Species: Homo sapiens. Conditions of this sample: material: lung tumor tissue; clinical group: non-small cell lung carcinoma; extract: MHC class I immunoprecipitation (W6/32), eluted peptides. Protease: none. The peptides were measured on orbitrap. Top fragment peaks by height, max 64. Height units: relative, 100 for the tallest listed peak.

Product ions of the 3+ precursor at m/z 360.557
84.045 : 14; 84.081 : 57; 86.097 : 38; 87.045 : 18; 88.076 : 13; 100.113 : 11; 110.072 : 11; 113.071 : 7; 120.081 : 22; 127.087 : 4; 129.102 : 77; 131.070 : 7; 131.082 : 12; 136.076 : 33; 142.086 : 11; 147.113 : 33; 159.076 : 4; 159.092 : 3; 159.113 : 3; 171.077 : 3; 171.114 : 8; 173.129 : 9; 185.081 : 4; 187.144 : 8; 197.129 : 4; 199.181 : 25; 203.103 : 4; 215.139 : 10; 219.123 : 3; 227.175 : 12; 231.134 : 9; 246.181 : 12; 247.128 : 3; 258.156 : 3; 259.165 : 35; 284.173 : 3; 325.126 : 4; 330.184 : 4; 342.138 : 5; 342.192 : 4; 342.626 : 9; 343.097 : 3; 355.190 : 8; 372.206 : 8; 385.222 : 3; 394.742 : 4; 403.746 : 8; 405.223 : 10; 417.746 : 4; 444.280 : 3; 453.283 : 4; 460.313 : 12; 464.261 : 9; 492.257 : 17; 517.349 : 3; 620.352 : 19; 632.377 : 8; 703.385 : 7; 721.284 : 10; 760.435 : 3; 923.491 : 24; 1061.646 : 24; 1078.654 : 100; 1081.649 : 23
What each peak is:
m/z 147.113: y1
m/z 246.181: y2
m/z 460.313: y4
m/z 258.156: b2
m/z 405.223: b3
m/z 492.257: b4
m/z 620.352: b5
m/z 417.746: b7 2+
m/z 129.102: y1-H2O
m/z 703.385: b6-H2O
m/z 464.261: a4
m/z 84.081: Imm-K-NH3
m/z 86.097: Imm-L/I
m/z 120.081: Imm-F
Assignment: RTFSKTIVK
Estimated probability: 99%
Mods: none | Elemental formula: C49H86N14O13 | Monoisotopic mass: 1078.6499 Da | Intensity explained: 36% | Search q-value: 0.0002 | From protein: Myotubularin-related protein 13 (SBF2, Q86WG5) | Position in protein: 1037-1045 | Neutral mass: 1078.649 Da